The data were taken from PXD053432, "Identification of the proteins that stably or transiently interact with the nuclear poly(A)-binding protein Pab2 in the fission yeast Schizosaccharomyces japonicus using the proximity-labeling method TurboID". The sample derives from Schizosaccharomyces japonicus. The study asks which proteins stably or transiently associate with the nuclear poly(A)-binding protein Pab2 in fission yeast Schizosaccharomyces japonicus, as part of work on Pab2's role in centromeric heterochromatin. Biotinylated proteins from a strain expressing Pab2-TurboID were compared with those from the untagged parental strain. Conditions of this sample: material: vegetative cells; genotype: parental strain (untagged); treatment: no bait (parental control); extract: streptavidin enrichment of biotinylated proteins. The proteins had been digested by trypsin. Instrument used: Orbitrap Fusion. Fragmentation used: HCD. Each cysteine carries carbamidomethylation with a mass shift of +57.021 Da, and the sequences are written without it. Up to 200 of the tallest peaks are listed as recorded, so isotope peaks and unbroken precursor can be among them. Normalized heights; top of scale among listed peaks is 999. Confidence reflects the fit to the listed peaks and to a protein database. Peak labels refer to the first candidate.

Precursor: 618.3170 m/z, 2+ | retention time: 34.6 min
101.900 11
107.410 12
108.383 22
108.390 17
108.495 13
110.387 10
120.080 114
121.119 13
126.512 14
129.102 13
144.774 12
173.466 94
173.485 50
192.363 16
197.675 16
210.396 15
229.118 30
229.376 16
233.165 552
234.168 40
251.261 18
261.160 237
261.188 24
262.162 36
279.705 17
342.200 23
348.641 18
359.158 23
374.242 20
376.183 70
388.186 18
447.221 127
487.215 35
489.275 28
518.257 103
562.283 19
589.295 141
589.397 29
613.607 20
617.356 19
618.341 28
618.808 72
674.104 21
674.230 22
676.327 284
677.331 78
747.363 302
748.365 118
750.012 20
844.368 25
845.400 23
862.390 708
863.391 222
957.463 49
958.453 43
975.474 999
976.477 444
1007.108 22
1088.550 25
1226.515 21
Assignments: y3+ = 376.183, y4+ = 447.221, y5+ = 518.257, y6+ = 589.295, y7+ = 676.327, y8+ = 747.363, y9+ = 862.390, y10+ = 975.474, y11+ = 1088.550, b2+ = 261.160, b3+ = 374.242, b4+ = 489.275, y1-H2O+ = 129.102, y3-NH3+ = 359.158, y10-NH3+ = 958.453, b10-NH3+ = 957.463, a2+ = 233.165, int. ID = 229.118, int. IID = 342.200, imm(F) = 120.080, a2+ isotope = 234.168, b2+ isotope = 262.162, y7+ isotope = 677.331, y8+ isotope = 748.365, y9+ isotope = 863.391, y10+ isotope = 976.477
Sequences that fit:
* FIIDASAAANDK (99%)
Mods: none
Elemental formula: C54H86N14O19
Precursor mass error: +0.1 ppm
Backbone bonds with an ion: 9 of 11
Observed mass: 1234.619 Da
Order taken from the database: N10-K12